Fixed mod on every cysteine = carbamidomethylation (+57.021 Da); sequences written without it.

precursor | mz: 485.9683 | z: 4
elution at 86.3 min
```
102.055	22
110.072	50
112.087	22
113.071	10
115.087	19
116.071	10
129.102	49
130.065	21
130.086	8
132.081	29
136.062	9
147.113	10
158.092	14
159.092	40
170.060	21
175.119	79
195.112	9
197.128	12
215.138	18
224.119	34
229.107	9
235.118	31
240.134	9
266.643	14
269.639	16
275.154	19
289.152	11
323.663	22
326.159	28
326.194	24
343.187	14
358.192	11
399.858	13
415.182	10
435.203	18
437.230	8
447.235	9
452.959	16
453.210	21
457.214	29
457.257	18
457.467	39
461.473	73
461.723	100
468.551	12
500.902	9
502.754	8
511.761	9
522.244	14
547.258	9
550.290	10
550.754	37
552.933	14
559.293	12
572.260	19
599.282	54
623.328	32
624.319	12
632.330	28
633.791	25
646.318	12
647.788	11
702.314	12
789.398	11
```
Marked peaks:
175.12 → y1+
435.20 → y3+
572.26 → y4+
522.24 → y7++
550.75 → y8++
599.28 → y9++
399.86 → y9+++
343.19 → b2+
289.15 → b4++
158.09 → y1-NH3+
633.79 → y10-H3PO4++
326.16 → b2-NH3+
559.29 → b4-H2O+
646.32 → b5-H3PO4+
323.66 → b5-H3PO4++
461.47 → prec-H3PO4++++
102.06 → imm E
110.07 → imm H
112.09 → imm R-NH3
159.09 → imm W
461.72 → prec-H3PO4++++ isotope
ID: WRPHS[Phospho]PGWREHMER (0.99)
Mods: phosphorylation on S5
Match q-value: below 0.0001
Protein: Isoform 3 of GRB10-interacting GYF protein 2 (GIGYF2, Q6Y7W6-4)
Protein positions: 232-245
Measured neutral mass: 1939.844 Da

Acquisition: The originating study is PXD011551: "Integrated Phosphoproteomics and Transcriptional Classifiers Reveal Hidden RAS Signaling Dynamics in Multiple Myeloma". Sample from Homo sapiens. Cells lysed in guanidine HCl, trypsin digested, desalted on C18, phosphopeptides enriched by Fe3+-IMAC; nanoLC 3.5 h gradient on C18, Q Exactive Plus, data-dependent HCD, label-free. Conditions of this sample: health: multiple myeloma; strain: AMO-1; extract: phosphopeptide enrichment (Fe3+-IMAC). Protease for the digest: trypsin. Instrument: Q Exactive Plus; fragmentation: HCD.